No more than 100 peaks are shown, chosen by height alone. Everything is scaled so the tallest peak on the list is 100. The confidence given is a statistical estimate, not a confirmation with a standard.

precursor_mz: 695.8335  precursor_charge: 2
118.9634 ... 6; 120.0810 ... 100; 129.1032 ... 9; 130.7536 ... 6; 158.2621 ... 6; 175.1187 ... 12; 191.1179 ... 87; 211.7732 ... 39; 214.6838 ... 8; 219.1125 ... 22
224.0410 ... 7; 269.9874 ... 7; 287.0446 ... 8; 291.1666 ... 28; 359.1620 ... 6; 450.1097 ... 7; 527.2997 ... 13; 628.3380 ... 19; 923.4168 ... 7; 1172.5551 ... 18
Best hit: AFSDDNITHVSGK
Match probability: 90%
Formula: C59H91N17O22; Mass error: -0.0 ppm; Intensity explained: 71%; Bonds covered: 4 of 12; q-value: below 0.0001; Order not fixed by the main ion series: A1-F2, S3-I7, H9-V10, S11-K13
Fragment matches:
y_3 291.17
y_5 527.30
y_6 628.34
y_11 1172.56
b_2 219.11
y_1-H2O 129.10
a_2 191.12
F immonium 120.08

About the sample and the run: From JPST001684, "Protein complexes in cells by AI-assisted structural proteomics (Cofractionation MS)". The sample is from Bacillus subtilis subsp. subtilis str. 168. Recorded for this sample: strain: 168. The protease here was trypsin. Which instrument? Q Exactive.